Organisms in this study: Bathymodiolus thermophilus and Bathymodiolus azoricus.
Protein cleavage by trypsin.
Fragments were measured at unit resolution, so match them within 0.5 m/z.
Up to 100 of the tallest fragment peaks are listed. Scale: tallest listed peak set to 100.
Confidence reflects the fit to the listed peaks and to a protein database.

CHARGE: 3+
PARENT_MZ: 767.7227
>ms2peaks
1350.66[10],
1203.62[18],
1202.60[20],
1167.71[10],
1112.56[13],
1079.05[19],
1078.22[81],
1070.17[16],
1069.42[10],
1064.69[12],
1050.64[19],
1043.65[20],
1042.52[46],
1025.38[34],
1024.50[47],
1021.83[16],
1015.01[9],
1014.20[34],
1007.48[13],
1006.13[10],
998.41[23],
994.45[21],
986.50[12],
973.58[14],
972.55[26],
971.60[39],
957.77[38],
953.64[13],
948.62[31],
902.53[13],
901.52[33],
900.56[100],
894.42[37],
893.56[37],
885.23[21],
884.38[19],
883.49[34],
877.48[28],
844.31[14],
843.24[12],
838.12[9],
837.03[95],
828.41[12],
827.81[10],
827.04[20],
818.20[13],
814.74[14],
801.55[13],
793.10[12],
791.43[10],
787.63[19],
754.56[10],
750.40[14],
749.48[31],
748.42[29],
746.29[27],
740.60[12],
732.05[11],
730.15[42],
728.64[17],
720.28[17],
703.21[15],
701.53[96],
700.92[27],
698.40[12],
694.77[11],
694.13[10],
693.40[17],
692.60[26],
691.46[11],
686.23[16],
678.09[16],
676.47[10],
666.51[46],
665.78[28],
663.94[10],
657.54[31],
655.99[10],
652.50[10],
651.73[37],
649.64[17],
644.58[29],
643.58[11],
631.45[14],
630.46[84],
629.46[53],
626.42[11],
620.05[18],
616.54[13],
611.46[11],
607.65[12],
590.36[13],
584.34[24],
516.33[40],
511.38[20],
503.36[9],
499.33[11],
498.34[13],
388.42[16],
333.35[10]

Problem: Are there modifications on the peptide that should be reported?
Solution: Yes. The peptide carries the following: oxidation on M11.

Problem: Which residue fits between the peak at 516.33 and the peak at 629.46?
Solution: The gap is 113.13, which matches leucine or isoleucine (L/I), residue mass 113.08.

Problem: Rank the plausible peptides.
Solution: IAHLDVAYDNM[+15.9949]AAGDVIQLQK 99%

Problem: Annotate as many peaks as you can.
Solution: y3 388.42, y4 516.33, y5 629.46, y6 728.64, y8 900.56, y9 971.60, y10 1042.52, y14^2+ 791.43, y15^2+ 827.04, b8 883.49, b10 1112.56, b11^2+ 630.46, b12^2+ 665.78, b13^2+ 701.53, b15^2+ 787.63, b16^2+ 837.03, b17^2+ 893.56, b18^2+ 957.77, b19^2+ 1014.20, b20^2+ 1078.22, y4-18 498.34, y5-18 611.46, b18-18^2+ 948.62, b14^2+ or y20^3+ 730.15, b8 M+1 884.38, y8 M+1 901.52, y9 M+1 972.55, y10 M+1 1043.65

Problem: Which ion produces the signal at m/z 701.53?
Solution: m/z 701.53 is b13^2+: the first 13 residues (IAHLDVAYDNMAA), charge 2+.

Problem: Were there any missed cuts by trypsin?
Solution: No missed cleavages.

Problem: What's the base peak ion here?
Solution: You are looking at y8 at m/z 900.56, which corresponds to the last 8 residues (GDVIQLQK), charge 1+.

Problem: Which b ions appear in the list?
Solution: b8, b10, b11, b12, b13, b15, b16, b17, b18, b19 and b20.